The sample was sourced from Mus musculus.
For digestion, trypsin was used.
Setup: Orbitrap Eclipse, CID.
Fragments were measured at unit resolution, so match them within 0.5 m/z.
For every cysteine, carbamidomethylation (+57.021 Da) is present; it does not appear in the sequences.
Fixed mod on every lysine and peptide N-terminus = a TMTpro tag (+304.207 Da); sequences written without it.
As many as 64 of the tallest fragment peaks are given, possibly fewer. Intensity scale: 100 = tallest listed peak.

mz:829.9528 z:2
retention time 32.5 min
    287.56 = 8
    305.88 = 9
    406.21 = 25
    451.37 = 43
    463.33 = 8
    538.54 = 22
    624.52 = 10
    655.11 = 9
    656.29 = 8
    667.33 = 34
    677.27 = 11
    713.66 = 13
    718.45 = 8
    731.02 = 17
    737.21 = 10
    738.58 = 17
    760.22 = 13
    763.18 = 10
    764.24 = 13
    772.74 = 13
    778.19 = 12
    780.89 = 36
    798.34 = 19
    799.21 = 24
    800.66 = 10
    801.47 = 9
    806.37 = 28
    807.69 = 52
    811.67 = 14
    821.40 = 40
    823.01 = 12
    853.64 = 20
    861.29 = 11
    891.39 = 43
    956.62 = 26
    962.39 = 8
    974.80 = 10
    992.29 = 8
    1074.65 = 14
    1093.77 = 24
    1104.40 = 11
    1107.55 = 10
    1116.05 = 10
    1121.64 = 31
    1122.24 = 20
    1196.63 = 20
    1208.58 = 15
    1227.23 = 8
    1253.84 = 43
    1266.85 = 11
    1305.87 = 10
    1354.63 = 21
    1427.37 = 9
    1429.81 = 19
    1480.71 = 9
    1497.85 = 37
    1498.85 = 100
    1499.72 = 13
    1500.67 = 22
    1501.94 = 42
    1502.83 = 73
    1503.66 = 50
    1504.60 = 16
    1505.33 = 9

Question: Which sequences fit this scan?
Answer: {"TGQNTWESK": "confident, 99%"}

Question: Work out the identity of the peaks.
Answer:
* 406.21 = b1
* 451.37 = y1
* 463.33 = b2
* 538.54 = y2
* 667.33 = y3
* 806.37 = b5
* 821.40 = parent-H2O^2+
* 853.64 = y4
* 1121.64 = b7
* 1196.63 = y7
* 1208.58 = b8
* 1253.84 = y8